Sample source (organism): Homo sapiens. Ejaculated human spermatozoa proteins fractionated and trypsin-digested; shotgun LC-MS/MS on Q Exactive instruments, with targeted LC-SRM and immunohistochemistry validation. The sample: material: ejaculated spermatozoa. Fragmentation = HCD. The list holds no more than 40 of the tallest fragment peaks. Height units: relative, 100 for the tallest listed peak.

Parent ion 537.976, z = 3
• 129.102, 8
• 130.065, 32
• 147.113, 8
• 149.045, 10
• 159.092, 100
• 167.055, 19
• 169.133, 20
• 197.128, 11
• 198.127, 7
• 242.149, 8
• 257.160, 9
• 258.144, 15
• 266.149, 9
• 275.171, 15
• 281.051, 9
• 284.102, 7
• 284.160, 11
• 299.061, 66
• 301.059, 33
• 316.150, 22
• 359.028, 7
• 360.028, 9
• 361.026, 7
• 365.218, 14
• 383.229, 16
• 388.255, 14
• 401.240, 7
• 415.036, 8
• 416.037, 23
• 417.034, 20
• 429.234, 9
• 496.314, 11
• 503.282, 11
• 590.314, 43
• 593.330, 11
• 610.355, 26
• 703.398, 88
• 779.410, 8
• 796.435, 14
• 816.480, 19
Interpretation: PVSVLNWLLSDLQK (confidence 0.99)
PTMs: none
Molecular formula: C75H122N18O21
Monoisotopic mass: 1610.9032 Da
Species: Homo sapiens
Order taken from the database: P1-V2
Fragment matches: 129.102: y1-H2O, 147.113: y1, 159.092: immonium W, 169.133: a2, 197.128: b2, 242.149: int. LQ, 257.160: y2-H2O, 258.144: y2-NH3, 266.149: b3-H2O, 275.171: y2, 284.160: b3, 316.150: int. LSD, 365.218: b4-H2O, 383.229: b4, 388.255: y3, 429.234: int. LLSD, 496.314: b5, 503.282: y4, 590.314: y5, 593.330: b6-NH3, 610.355: b6, 703.398: y6, 779.410: b7-NH3, 796.435: b7, 816.480: y7